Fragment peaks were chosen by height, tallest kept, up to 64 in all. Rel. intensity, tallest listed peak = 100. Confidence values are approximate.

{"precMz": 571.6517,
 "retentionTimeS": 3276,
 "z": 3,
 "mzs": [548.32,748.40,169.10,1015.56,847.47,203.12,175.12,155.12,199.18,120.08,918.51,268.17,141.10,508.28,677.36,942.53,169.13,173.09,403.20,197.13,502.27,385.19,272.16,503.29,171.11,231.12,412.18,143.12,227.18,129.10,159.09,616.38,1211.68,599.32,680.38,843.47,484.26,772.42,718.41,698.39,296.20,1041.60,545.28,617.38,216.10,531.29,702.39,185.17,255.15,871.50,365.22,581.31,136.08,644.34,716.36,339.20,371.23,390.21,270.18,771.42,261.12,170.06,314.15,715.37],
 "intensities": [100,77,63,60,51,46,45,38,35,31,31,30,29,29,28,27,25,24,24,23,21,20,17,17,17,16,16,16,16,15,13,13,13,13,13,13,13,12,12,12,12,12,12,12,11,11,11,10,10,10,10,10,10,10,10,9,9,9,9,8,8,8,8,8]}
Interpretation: VMTAVPVPAVAEPYIR
Estimated probability: 99%
Mods: none; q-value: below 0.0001
Annotated peaks: y1 = 175.12 | y4 = 548.32 | y5 = 677.36 | y6 = 748.40 | y7 = 847.47 | y8 = 918.51 | y9 = 1015.56 | y9(2+) = 508.28 | y11 = 1211.68 | b2 = 231.12 | b4 = 403.20 | b5 = 502.27 | b7 = 698.39 | y4-NH3 = 531.29 | b3-H2O = 314.15 | b4-H2O = 385.19 | b5-H2O = 484.26 | b6-H2O = 581.31 | b7-H2O = 680.38 | a2 = 203.12 | int(PA-CO) = 141.10 | int(AV-CO) = 143.12 | int(PA) = 169.10 | int(VP-CO) = 169.13 | int(AV) = 171.11 | int(TA) = 173.09 | int(VP) = 197.13 | int(PY) = 261.12 | int(AVP) = 268.17 | int(TAV) = 272.16 | int(VPV) = 296.20 | int(PAVA) = 339.20 | int(PVPA) = 365.22 | Imm-Y = 136.08

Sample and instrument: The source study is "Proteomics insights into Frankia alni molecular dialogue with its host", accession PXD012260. The origin of the sample is Frankia alni ACN14a. Experimental condition: strain: ACN14a. For digestion, trypsin was used. Instrument used: Q Exactive.